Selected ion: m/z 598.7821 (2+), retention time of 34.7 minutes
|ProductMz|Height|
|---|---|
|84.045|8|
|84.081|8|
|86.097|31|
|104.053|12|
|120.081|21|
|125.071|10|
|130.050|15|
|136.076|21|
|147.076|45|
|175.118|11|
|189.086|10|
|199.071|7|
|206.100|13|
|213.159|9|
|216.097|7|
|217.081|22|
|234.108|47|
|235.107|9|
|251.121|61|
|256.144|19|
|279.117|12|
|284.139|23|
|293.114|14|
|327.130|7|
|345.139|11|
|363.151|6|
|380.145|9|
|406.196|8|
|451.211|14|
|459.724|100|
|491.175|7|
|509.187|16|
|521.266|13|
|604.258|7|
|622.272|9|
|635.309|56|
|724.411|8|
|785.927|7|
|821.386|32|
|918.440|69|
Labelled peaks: Imm-M (104.053); Imm-F (120.081); y1+ (175.118); int ST (189.086); a2+ (251.121); int PW-CO (256.144); b2+ (279.117); int PW (284.139); y8-NH3++ (451.211); y8++ (459.724); y5+ (521.266); y6+ (635.309); y7+ (821.386); y8+ (918.440)
Rank 1: MFPWNSSTAR
Certainty: firm
Monoisotopic mass: 1195.5444 Da
Precursor mass error: +4.4 ppm
Protein: Aromatic amino acid beta-eliminating lyase/threonine aldolase domain-containing protein (NEZAVI_LOCUS5168, A0A9P0EC93)
Taxon: Nezara viridula

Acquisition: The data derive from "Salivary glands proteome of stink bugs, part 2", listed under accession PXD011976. The sample originates from Nezara viridula. The proteins had been digested by trypsin. The peptides were measured on Q Exactive Plus.